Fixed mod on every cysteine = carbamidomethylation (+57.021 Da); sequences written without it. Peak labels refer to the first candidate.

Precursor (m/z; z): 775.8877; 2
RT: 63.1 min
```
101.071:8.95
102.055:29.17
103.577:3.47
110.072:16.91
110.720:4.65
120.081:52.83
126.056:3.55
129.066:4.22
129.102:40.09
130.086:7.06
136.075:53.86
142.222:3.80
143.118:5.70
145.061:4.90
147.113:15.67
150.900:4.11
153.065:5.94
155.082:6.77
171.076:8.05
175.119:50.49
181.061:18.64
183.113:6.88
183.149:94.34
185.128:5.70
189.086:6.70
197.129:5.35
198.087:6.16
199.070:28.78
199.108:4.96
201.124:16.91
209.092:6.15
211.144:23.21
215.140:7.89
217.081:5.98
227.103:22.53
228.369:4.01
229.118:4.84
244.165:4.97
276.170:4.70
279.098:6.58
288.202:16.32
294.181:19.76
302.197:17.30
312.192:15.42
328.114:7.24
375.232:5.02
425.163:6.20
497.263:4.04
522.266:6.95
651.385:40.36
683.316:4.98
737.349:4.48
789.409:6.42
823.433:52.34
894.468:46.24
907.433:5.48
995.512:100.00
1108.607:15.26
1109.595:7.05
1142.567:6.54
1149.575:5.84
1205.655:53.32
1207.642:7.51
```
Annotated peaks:
y1 175.12
y3 375.23
y5 651.39
y7 823.43
y8 894.47
y9 995.51
y10 1108.61
y11 1205.66
b2 217.08
b2-H2O 199.07
b3-H2O 328.11
b4-H2O 425.16
a1 102.06
a2 189.09
internal AG-CO 101.07
internal AG 129.07
internal LS-H2O 183.11
internal PI-CO 183.15
internal IT-H2O 197.13
internal EP-CO 199.11
internal LS 201.12
internal EP-H2O 209.09
internal PI 211.14
internal IT 215.14
internal EP 227.10
internal DY 279.10
internal PIT-H2O 294.18
internal PIT 312.19
imm(Y) 136.08
Interpretation: ESEPITAGDYILSR (0.98)
Calculated monoisotopic mass: 1549.7624 Da
Intensity explained: 70%
Cleavages seen: 9 of 13
Source protein: Uncharacterized protein (PHATRDRAFT_49924, B7GCB8)
Neutral mass: 1549.761 Da
Order not shown by the fragments: E1-S2, G8-D9, Y10-I11, L12-S13

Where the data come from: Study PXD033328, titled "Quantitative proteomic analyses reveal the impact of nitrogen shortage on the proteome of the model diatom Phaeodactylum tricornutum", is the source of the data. The biological material was derived from Phaeodactylum tricornutum. Recorded for this sample: strain: Pt1 CCMP2561; material: cells; time: 7 days. Protease for the digest: trypsin. Instrument: Q Exactive HF, HCD.